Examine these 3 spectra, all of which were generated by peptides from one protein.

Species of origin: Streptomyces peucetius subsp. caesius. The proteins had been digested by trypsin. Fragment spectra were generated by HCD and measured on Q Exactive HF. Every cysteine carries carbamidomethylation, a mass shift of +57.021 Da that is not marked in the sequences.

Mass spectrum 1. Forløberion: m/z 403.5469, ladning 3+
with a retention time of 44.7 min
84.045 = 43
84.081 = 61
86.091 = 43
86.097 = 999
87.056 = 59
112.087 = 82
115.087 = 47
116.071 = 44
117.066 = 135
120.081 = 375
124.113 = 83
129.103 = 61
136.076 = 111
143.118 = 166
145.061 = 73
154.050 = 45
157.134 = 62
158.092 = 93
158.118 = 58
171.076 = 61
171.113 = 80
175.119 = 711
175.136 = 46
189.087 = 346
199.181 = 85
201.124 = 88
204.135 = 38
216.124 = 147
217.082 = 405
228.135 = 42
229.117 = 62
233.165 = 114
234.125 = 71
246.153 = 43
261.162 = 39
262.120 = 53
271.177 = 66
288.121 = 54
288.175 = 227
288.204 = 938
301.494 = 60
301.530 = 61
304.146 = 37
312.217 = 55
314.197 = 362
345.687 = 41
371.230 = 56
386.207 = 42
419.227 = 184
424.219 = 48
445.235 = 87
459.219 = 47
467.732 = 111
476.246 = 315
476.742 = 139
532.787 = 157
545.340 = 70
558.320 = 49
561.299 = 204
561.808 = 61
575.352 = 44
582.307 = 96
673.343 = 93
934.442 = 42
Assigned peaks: 175.119 = y1 +R; 288.175 = y4++ +IMR; 345.687 = y5++ +D; 419.227 = y6++ +F; 476.246 = y7++ +N; 532.787 = y8++ +L; 561.299 = y9++ +G; 145.061 = b2 +SG; 158.092 = y1-NH3; 314.197 = y2-NH3; 445.235 = y3-NH3; 558.320 = y4-NH3; 673.343 = y5-NH3; 467.732 = y7-NH3++; 117.066 = a2; 143.118 = int GL-CO; 171.113 = int GL; 201.124 = int DI-CO; 228.135 = int LN; 229.117 = int DI; 234.125 = int NF-CO; 262.120 = int NF; 86.097 = imm(L/I); 87.056 = imm(N); 112.087 = imm(R-NH3); 120.081 = imm(F)
Top candidate: SGLNFDIMRR, 99%

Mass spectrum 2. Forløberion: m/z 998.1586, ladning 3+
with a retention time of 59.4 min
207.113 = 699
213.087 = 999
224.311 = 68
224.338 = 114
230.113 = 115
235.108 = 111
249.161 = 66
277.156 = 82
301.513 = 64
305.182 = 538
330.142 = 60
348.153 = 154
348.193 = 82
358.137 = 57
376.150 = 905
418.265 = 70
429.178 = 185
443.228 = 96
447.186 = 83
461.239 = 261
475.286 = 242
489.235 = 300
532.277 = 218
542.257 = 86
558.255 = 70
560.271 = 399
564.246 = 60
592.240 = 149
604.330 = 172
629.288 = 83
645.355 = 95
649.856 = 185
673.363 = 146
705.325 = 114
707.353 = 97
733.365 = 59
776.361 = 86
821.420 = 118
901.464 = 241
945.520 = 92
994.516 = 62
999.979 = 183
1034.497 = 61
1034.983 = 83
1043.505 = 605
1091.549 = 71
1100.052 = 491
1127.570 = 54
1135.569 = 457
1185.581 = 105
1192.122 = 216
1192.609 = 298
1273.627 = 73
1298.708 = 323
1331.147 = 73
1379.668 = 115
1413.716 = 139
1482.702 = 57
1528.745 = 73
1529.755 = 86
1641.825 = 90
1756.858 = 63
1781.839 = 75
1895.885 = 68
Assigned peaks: 305.182 = y3 +TGK; 418.265 = y4 +I; 475.286 = y5 +G; 604.330 = y6 +E; 733.365 = y7 +E; 901.464 = y9 +PA; 1298.708 = y12 +LRQ; 649.856 = y12++; 1413.716 = y13 +D; 1528.745 = y14 +D; 1641.825 = y15 +I; 821.420 = y15++; 1756.858 = y16 +D; 999.979 = y18++ +NQ; 1043.505 = y19++ +S; 1100.052 = y20++ +L; 1135.569 = y21++ +A; 1192.122 = y22++ +L; 1273.627 = y23++ +Y; 1331.147 = y24++ +D; 1379.668 = y25++ +P; 235.108 = b2 +SF; 447.186 = b4 +PD; 1034.497 = y19-H2O++; 1034.983 = y19-NH3++; 1091.549 = y20-NH3++; 429.178 = b4-H2O; 592.240 = b5-H2O; 705.325 = b6-H2O; 776.361 = b7-H2O; 207.113 = a2; 213.087 = int PD; 249.161 = int YL-CO; 277.156 = int YL; 330.142 = int SNQ; 348.193 = int YLA; 358.137 = int NQD; 376.150 = int PDY; 489.235 = int PDYL; 560.271 = int PDYLA; 1529.755 = y14 13C
Top candidate: SFPDYLALSNQDIDDLRQPAEEGITGK, 99%

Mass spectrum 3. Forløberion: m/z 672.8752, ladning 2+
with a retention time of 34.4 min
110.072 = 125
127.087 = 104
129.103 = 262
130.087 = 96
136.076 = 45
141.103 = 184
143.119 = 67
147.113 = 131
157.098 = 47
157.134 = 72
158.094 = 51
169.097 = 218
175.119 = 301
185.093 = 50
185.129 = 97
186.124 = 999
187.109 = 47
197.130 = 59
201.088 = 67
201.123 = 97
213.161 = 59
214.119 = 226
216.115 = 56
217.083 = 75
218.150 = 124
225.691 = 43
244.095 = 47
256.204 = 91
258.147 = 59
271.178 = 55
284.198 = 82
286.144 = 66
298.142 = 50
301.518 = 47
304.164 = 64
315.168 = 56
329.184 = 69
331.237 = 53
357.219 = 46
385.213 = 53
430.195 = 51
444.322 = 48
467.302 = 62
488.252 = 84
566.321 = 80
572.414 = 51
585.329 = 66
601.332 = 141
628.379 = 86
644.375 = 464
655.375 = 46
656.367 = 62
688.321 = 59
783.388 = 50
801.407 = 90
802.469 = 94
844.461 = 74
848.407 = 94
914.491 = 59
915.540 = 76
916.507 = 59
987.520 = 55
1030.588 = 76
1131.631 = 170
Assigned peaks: 147.113 = y1 +K; 218.150 = y2 +A; 331.237 = y3 +I; 444.322 = y4 +I; 572.414 = y5 +K; 802.469 = y7 +DD; 915.540 = y8 +I; 1030.588 = y9 +D; 1131.631 = y10 +T; 566.321 = y10++; 214.119 = b2 +NV; 315.168 = b3 +T; 430.195 = b4 +D; 129.103 = y1-H2O; 130.087 = y1-NH3; 201.123 = y2-NH3; 298.142 = b3-NH3; 186.124 = a2
Top candidate: NVTDIDDKIIAK, 99%

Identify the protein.
Cysteine--tRNA ligase (cysS, A0ABY6I7I7).

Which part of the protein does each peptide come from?
SGLNFDIMRR (44-53), NVTDIDDKIIAK (67-78), SFPDYLALSNQDIDDLRQPAEEGITGK (148-174).

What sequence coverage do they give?
11%, that is 49 of 465 residues.